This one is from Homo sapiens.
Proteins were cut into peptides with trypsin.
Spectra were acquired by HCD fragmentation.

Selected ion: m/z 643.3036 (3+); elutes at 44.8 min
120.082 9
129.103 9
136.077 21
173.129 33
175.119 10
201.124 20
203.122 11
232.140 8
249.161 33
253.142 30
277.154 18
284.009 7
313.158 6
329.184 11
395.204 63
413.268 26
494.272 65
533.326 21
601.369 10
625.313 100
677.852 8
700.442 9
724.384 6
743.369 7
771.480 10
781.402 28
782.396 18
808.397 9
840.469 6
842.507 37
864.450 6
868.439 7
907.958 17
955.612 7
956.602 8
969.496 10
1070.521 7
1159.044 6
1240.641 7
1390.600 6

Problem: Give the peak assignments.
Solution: 175.12 -> y1 +R, 232.14 -> y2 +G, 395.20 -> y3 +Y, 494.27 -> y4 +V, 625.31 -> y5 +M, 313.16 -> y5(2+), 724.38 -> y6 +V, 781.40 -> y7 +G, 868.44 -> y8 +S, 277.15 -> b2 +YI, 249.16 -> a2, 173.13 -> internal IS-CO, 201.12 -> internal IS, 120.08 -> imm. F, 136.08 -> imm. Y

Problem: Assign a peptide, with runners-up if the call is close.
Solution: {"YIFSM(+15.99)ISDSSGVMVYGR": "99%"}

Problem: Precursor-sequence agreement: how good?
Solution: Calc. m/z 643.3025, error +1.8 ppm.

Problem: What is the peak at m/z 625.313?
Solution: The m/z 625.313 peak is y5, meaning the last 5 residues (MVYGR), charge 1+.

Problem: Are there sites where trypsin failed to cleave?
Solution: Zero missed sites.

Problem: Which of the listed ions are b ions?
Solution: b2.